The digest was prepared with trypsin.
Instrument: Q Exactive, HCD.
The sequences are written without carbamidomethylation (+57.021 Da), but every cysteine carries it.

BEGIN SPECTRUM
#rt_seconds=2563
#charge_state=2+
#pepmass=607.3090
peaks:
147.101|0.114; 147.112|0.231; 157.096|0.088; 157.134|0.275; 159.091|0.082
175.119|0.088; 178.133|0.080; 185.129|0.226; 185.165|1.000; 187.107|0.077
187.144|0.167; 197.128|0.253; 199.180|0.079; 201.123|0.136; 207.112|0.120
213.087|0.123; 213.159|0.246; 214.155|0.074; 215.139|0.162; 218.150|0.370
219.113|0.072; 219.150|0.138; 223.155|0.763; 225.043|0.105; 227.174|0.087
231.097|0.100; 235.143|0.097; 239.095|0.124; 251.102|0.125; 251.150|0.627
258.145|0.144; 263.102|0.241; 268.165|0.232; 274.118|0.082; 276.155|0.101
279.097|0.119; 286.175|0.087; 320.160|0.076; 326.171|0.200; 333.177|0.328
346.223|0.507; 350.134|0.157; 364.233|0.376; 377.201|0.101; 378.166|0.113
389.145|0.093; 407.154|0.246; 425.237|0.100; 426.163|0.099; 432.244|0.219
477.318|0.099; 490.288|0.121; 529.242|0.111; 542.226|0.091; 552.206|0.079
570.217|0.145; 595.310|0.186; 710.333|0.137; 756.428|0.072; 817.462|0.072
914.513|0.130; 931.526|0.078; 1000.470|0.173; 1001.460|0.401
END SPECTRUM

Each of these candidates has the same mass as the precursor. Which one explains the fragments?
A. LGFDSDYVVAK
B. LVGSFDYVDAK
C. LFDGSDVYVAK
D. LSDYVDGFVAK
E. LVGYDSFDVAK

LVGSFDYVDAK (B).

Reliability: very strong
Annotated peaks: y1 147.11 | a2 185.17 | y2-17 201.12 | b2 213.16 | y2 218.15 | y3 333.18 | internal SFD 350.13 | internal DYV 378.17 | internal GSFD 407.15 | internal FDY 426.16 | y4 432.24 | y5 595.31 | y6 710.33 | y9 1001.46